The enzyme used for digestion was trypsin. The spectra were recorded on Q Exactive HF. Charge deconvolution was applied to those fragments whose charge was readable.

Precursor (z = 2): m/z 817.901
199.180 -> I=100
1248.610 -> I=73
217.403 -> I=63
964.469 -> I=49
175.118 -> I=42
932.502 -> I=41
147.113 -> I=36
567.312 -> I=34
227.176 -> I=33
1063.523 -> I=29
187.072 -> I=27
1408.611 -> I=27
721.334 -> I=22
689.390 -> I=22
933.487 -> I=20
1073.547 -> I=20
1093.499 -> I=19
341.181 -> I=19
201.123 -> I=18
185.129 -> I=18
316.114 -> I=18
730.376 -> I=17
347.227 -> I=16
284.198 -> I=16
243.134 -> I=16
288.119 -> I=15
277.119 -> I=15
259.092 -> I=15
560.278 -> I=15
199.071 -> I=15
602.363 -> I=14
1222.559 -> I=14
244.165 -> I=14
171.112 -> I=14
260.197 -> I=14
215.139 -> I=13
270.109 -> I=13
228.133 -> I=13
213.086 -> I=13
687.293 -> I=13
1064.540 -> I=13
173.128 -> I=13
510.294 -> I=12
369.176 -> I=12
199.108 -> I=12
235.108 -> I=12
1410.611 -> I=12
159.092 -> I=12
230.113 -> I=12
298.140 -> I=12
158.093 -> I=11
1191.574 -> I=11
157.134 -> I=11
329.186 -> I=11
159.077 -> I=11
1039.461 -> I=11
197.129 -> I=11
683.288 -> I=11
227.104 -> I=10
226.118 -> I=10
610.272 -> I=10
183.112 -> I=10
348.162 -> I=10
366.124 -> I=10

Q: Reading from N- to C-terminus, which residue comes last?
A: Arginine, i.e. R.

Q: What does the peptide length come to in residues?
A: Length: 16 residues.

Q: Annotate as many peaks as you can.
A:
y1 175.12
y6 602.36
y7 689.39
y9 932.50
y10 1063.52
y11 1191.57
y12 1248.61
b3 288.12
y1-NH3 158.09
b2-H2O 199.07
b3-H2O 270.11
b4-H2O 369.18
internal AVG 228.13
imm W 159.09

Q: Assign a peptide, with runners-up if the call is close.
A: ESAVGQMGWSGGLSLR
Chance of being right: 99%

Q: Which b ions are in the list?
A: b3.

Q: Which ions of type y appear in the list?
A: y1, y6, y7, y9, y10, y11 and y12.